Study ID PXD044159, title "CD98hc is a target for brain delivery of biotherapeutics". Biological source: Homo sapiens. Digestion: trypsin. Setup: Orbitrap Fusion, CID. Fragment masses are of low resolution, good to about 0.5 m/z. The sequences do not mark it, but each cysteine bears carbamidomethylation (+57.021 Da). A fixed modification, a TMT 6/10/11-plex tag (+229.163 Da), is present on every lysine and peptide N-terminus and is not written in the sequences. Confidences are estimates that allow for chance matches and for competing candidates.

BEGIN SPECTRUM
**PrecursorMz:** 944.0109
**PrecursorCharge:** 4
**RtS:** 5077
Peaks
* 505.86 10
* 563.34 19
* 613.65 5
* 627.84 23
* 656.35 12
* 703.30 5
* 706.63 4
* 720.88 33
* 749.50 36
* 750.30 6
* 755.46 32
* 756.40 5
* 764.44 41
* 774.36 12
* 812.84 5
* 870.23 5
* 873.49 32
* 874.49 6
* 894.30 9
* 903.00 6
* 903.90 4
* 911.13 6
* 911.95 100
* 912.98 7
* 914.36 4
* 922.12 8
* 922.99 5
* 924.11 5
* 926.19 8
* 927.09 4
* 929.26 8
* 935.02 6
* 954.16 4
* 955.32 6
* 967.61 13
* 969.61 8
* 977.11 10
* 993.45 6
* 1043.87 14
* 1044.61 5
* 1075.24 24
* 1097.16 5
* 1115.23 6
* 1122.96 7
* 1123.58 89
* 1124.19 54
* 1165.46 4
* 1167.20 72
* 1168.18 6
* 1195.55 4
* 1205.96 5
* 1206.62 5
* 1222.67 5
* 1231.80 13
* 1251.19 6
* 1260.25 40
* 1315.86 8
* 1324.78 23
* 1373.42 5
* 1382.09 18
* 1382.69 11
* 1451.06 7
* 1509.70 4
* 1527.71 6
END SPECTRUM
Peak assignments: 969.61 -> y7, 977.11 -> y16^2+, 1075.24 -> y18^2+ +PV, 1123.58 -> y19^2+ +P, 749.50 -> y19^3+, 1167.20 -> y20^2+ +S, 1231.80 -> y21^2+ +E, 1260.25 -> y22^2+ +G, 1324.78 -> y23^2+ +E, 1382.09 -> y24^2+ +D, 967.61 -> y25^3+ +H, 703.30 -> b5, 774.36 -> b6 +A, 873.49 -> b7 +V, 505.86 -> b8^2+ +H, 563.34 -> b9^2+ +D, 627.84 -> b10^2+ +E, 656.35 -> b11^2+ +G, 720.88 -> b12^2+ +E, 1527.71 -> b13 +S, 764.44 -> b13^2+, 812.84 -> b14^2+ +P, 911.13 -> b16^2+ +PV, 1509.70 -> b13-H2O, 874.49 -> b7 iso1
Possible sequences: {"TVSVSAVHDEGESPPVTAQETTRPVPAPTNLK": "firm, 99%"}
Modified residues: only the fixed ones | Calculated mass: 3772.0049 Da | Precursor error: +2.5 ppm | Intensity explained: 58% | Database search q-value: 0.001 | Taxon: Homo sapiens | Termini: one end was not made by the enzyme | Order not fixed by the main ion series: T1-S5, P15-V16, T17-V25, P26-K32